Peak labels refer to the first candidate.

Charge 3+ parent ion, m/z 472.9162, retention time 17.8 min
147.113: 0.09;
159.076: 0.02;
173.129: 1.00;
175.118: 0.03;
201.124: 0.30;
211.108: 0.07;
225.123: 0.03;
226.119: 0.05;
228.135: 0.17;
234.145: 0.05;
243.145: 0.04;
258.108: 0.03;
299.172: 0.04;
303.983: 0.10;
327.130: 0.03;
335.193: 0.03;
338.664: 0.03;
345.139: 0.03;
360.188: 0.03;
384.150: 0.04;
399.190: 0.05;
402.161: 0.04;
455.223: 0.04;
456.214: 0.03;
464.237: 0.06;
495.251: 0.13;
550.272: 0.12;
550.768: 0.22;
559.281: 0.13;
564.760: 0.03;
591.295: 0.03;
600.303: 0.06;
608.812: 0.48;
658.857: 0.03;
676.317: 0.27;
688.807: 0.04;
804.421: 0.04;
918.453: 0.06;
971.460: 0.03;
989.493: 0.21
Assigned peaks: 147.113 y(1)+, 173.129 a(2)+, 201.124 b(2)+, 228.135 int(VQ), 234.145 y(2)+, 243.145 int(NK), 299.172 int(VQA), 335.193 y(3)+, 338.664 y(6)++, 455.223 int(NKPD), 464.237 y(4)+, 495.251 y(9)++, 550.272 y(10)-H2O++, 550.768 y(10)-NH3++, 559.281 y(10)++, 600.303 y(11)-NH3++, 608.812 y(11)++, 676.317 y(6)+, 804.421 y(7)+, 918.453 y(8)+, 989.493 y(9)+
Best candidate: TVVQANKPDETSK
Confidence: 0.99
Mods: none
Elemental formula: C59H101N17O23
Monoisotopic mass: 1415.7256 Da
Precursor mass error: +0.8 ppm
Intensity explained: 82%
Backbone bonds with an ion: 10 of 12
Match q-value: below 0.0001
From protein: Zinc finger protein 638 (ZNF638, A0AAA9TB71)
Location: 1500-1512
Protein's organism: Bos taurus
Stretches of unproven order: T1-V2, P8-D9

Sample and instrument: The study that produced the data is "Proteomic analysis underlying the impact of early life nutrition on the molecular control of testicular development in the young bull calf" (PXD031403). This one is from Bos taurus. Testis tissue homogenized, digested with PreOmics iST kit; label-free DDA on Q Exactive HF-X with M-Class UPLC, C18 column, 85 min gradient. Experimental condition: material: testes parenchyma. The protease used was trypsin. Method used for fragmentation: HCD.